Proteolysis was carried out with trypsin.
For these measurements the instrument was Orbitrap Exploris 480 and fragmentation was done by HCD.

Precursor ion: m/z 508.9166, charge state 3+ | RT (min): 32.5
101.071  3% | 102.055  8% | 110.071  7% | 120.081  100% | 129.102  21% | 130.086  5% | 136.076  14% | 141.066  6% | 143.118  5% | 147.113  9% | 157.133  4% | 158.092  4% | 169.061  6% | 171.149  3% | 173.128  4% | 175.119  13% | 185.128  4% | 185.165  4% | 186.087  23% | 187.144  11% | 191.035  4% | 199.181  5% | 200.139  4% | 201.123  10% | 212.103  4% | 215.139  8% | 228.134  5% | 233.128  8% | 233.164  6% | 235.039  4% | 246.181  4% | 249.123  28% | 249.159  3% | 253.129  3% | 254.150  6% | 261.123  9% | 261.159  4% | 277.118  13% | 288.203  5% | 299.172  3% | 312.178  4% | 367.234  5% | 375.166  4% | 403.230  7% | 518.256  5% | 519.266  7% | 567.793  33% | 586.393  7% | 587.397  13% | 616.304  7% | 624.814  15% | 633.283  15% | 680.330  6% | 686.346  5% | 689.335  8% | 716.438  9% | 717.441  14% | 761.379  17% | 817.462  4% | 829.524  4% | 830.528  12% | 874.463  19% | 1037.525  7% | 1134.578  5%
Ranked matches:
- FENPYLKDDVER [99%]
Precursor mass error: +1.5 ppm
Bonds covered: 10 of 11
Observed mass: 1523.728 Da
Stretches of unproven order: V10-E11
Annotated peaks:
101.071  3% none | 102.055  8% Imm-E | 110.071  7% none | 120.081  100% Imm-F | 129.102  21% none | 130.086  5% none | 136.076  14% Imm-Y | 141.066  6% none | 143.118  5% none | 147.113  9% none | 157.133  4% none | 158.092  4% y1-NH3 | 169.061  6% none | 171.149  3% none | 173.128  4% none | 175.119  13% y1 | 185.128  4% none | 185.165  4% none | 186.087  23% none | 187.144  11% none | 191.035  4% none | 199.181  5% none | 200.139  4% none | 201.123  10% none | 212.103  4% NP internal | 215.139  8% none | 228.134  5% none | 233.128  8% PY-CO internal | 233.164  6% none | 235.039  4% none | 246.181  4% none | 249.123  28% a2 | 249.159  3% none | 253.129  3% none | 254.150  6% none | 261.123  9% PY internal | 261.159  4% none | 277.118  13% b2 | 288.203  5% none | 299.172  3% none | 312.178  4% none | 367.234  5% none | 375.166  4% NPY internal | 403.230  7% y3 | 518.256  5% y4 | 519.266  7% y8^2+ | 567.793  33% y9^2+ | 586.393  7% none | 587.397  13% none | 616.304  7% y10-NH3^2+ | 624.814  15% y10^2+ | 633.283  15% y5 | 680.330  6% y11-H2O^2+ | 686.346  5% none | 689.335  8% y11^2+ | 716.438  9% none | 717.441  14% none | 761.379  17% y6 | 817.462  4% none | 829.524  4% none | 830.528  12% none | 874.463  19% y7 | 1037.525  7% y8 | 1134.578  5% y9